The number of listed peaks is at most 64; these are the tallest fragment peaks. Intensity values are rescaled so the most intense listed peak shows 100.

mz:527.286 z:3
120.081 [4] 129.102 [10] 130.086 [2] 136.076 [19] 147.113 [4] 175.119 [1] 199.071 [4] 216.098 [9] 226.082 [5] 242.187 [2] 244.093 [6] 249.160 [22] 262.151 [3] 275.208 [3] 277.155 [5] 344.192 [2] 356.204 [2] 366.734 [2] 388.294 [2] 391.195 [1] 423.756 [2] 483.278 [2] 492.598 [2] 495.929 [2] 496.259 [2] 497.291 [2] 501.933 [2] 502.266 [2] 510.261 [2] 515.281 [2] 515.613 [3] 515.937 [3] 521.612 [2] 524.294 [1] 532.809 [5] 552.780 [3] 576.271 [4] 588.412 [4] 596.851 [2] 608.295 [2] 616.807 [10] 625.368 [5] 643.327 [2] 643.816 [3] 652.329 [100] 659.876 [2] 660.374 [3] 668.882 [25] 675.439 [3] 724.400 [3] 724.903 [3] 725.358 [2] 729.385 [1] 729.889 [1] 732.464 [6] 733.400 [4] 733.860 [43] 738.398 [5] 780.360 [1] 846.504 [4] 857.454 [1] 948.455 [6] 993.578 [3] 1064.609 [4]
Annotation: 147.113 is y1 +K; 275.208 is y2 +K; 388.294 is y3 +L; 588.412 is y5 +SL; 675.439 is y6 +S; 732.464 is y7 +G; 366.734 is y7(2+); 846.504 is y8 +N; 423.756 is y8(2+); 993.578 is y9 +F; 497.291 is y9(2+); 1064.609 is y10 +A; 532.809 is y10(2+); 596.851 is y11(2+) +K; 625.368 is y12(2+) +G; 668.882 is y13(2+) +S; 733.400 is y14(2+) +E; 244.093 is b2 +NE; 129.102 is y1-18; 130.086 is y1-17; 524.294 is y10-17(2+); 659.876 is y13-18(2+); 660.374 is y13-17(2+); 724.400 is y14-18(2+); 226.082 is b2-18; 216.098 is a2; 521.612 is parent-17(3+); 344.192 is int(SGKA); 120.081 is F immonium; 724.903 is y14-18(2+) isotope
Leading candidate: NESGKAFNGSSLLKK
Confidence: near certain, 99%
Next best: n/a
Mods: none; Elemental formula: C68H114N20O23; Intensity explained: 33%; Bond coverage: 13 of 14; Neutral mass: 1578.836 Da

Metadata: Sample conditions: run type: standard. Tandem mass spectra were obtained by HCD. Origin: chemical peptide synthesis.